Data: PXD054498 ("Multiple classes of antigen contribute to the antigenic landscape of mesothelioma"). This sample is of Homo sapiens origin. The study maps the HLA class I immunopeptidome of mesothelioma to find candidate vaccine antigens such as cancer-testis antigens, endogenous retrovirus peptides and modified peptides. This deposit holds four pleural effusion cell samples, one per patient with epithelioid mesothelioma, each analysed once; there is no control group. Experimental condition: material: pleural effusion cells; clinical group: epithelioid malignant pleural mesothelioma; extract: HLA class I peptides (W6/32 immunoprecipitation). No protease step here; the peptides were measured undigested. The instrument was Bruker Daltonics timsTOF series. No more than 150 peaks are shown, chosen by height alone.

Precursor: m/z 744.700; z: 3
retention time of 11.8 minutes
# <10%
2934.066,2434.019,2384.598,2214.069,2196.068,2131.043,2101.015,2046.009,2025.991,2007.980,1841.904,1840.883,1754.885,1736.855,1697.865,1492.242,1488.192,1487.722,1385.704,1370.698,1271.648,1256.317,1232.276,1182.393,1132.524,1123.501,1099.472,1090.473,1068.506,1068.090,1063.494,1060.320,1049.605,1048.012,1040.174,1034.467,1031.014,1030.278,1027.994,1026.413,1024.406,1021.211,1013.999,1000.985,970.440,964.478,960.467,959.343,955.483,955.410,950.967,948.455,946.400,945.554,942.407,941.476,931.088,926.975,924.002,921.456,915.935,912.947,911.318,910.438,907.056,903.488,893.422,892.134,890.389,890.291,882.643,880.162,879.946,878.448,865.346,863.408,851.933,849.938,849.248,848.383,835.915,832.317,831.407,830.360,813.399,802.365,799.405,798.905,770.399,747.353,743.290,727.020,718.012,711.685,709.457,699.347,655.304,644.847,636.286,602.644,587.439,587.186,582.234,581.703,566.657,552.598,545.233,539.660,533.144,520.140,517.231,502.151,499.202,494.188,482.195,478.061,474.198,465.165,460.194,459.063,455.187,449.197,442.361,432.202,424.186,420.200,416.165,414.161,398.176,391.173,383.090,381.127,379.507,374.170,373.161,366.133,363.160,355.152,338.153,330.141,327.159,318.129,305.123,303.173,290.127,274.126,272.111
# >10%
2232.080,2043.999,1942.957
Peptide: TSTTSGTGHNQTRALRASESGI (fairly confident, 90%)
PTMs: none; Calculated mass: 2231.0890 Da; Matched intensity: 76%; Cleavages seen: 12 of 21; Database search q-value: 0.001; Protein: Adhesion G protein-coupled receptor E5 (ADGRE5, P48960); Protein positions: 814-835; Measured neutral mass: 2231.078 Da
What each peak is: parent (2232.080), b20 (2043.999), y19 (1942.957), y17 (1754.885), y21 (2131.043), y18 (1841.904), b20-H2O (2025.991), y14++ (770.399), b5-H2O (460.194), y18++ (921.456), y16 (1697.865), y12++ (644.847), y17-H2O (1736.855), b21 (2101.015), b7 (636.286), b9 (830.360), b3 (290.127), a9 (802.365), b6-H2O (517.231), y9 (903.488), y15++ (798.905), y12-NH3 (1271.648), y18-NH3++ (912.947), b4 (391.173), y13-NH3 (1385.704)